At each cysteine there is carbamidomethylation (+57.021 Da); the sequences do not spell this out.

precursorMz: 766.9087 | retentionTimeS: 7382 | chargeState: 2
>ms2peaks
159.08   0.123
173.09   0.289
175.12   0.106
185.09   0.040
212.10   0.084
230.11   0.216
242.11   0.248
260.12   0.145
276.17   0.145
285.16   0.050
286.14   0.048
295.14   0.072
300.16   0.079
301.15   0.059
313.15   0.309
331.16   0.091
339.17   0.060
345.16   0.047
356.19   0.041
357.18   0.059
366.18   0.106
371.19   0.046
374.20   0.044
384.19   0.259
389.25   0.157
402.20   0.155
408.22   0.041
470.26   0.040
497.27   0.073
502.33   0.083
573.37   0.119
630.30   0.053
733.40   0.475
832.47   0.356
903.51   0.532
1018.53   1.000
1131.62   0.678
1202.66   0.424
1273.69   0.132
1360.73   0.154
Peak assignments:
mz,ion
175.12,y1
276.17,y2
389.25,y3
502.33,y4
573.37,y5
733.40,y6
832.47,y7
903.51,y8
1018.53,y9
1131.62,y10
1202.66,y11
1273.69,y12
1360.73,y13
173.09,b2
260.12,b3
331.16,b4
402.20,b5
408.22,y7-NH3^2
242.11,b3-H2O
313.15,b4-H2O
384.19,b5-H2O
497.27,b6-H2O
374.20,a5
159.08,internal-AS
212.10,internal-ASA-H2O
230.11,internal-ASA
286.14,internal-DAV
300.16,internal-ALD
301.15,internal-ASAA
345.16,internal-CAL
371.19,internal-AALD
Peptide call: TASAALDAVCALITR 99%
Elemental formula: C64H113N19O22S; Precursor error: +0.0 ppm; Intensity explained: 93%; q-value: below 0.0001; Taxon: Ruegeria pomeroyi; Neutral mass: 1531.803 Da

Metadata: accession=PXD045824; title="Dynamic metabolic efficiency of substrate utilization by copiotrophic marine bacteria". Species in the dataset: Alteromonas macleodii and Ruegeria pomeroyi DSS-3. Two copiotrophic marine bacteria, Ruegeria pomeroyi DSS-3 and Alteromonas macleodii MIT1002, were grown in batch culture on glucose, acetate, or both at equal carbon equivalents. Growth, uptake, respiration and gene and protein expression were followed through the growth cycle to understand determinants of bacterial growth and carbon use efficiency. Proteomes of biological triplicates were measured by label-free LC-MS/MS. Experimental condition: strain: DSS-3; material: cells; medium: acetate. The peptides result from digestion with trypsin. Instrument = Orbitrap Fusion.